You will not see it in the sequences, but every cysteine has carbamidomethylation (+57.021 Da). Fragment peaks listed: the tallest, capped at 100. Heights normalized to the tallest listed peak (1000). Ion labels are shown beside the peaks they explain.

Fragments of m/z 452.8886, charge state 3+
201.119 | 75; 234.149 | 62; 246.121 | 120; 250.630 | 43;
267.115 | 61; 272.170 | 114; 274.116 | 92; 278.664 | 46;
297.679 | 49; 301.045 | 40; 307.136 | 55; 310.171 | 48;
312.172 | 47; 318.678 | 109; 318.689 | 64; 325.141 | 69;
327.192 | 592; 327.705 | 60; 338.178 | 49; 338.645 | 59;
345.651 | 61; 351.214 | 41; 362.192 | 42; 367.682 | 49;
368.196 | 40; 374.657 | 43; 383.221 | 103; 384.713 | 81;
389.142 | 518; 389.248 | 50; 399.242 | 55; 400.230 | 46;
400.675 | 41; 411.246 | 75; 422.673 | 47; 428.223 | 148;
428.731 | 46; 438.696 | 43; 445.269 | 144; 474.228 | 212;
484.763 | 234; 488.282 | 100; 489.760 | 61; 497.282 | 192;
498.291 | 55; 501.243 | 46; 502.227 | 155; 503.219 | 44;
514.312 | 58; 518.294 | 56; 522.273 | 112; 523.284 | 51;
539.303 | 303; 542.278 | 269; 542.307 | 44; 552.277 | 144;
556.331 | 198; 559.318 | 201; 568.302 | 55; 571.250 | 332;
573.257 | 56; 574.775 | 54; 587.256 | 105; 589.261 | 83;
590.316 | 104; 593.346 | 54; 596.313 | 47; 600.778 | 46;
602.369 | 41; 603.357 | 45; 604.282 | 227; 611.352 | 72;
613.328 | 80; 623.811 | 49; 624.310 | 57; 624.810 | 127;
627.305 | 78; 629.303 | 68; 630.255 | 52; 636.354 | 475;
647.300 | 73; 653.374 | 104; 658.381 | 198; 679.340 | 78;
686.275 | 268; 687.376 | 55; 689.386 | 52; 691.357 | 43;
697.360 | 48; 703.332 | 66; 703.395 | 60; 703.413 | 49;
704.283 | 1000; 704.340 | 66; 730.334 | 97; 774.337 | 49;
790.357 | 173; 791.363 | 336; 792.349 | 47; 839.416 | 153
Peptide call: none found
Precursor neutral mass: 1355.644 Da

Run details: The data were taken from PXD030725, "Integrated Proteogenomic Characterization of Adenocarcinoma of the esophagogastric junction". The biological material was derived from Homo sapiens. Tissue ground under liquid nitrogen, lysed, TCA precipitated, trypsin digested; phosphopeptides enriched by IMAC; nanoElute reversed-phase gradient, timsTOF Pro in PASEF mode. Proteolytic enzyme: trypsin.